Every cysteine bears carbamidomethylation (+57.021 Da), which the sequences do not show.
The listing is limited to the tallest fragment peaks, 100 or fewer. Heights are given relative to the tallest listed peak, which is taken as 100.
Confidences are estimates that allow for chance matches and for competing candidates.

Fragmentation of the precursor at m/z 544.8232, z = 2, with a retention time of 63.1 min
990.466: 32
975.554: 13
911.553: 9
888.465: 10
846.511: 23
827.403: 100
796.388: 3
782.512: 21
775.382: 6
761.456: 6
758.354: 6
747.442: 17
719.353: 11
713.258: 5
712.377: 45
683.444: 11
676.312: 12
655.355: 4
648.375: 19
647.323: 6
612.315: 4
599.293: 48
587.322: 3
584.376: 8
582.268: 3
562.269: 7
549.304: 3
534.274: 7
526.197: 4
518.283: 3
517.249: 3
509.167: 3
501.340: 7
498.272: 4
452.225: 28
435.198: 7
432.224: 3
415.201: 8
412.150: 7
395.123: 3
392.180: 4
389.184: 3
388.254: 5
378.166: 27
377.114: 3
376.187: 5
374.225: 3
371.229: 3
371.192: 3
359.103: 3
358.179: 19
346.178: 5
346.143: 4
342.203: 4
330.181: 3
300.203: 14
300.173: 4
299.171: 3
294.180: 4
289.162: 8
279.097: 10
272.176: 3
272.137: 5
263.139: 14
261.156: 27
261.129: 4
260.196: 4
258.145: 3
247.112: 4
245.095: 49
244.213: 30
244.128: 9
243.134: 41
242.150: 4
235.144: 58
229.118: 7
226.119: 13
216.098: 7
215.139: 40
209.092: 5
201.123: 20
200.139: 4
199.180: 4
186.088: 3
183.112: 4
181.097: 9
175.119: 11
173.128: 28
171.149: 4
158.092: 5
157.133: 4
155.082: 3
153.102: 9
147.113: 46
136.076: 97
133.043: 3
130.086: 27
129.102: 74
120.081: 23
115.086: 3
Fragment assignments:
129.102  y1-H2O
130.086  y1-NH3
147.113  y1
215.139  a2
243.134  b2
260.196  y2
342.203  b3
371.229  y3-NH3
374.225  y6++
388.254  y3
501.340  y4
584.376  y5-CH4SO
648.375  y5
683.444  y6-CH4SO
747.442  y6
782.512  y7-CH4SO
846.511  y7
911.553  y8-CH4SO
975.554  y8
Interpretation: IEVVM(ox)LQLK (99%)
Mods: oxidation on M5
Chemical formula: C49H89N11O14S
Theoretical neutral mass: 1087.6311 Da
Error: +0.7 ppm
Share of listed intensity explained: 27%
Cleavages seen: 8 of 8
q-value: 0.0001
Precursor neutral mass: 1087.632 Da
Residues the ladder does not order: none
Probable second peptide in the scan: VYDLFYGGR, 2+, precursor 545.27. Ions: y1 175.119, b2 263.139, y3 289.162, b3 378.166, y4 452.225, y5 599.293, y6 712.377, y7 827.403, y8 990.466

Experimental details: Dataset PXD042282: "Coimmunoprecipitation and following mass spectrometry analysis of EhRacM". The sample analysed here came from Entamoeba histolytica HM-1:IMSS. Experimental condition: strain: HM-1:IMSS; material: trophozoites; genotype: empty vector (pEhEx-HA mock); treatment: DSP crosslinking; medium: BIS medium; extract: anti-HA co-immunoprecipitation eluate. The digestion used trypsin. Recorded on Orbitrap Fusion Lumos.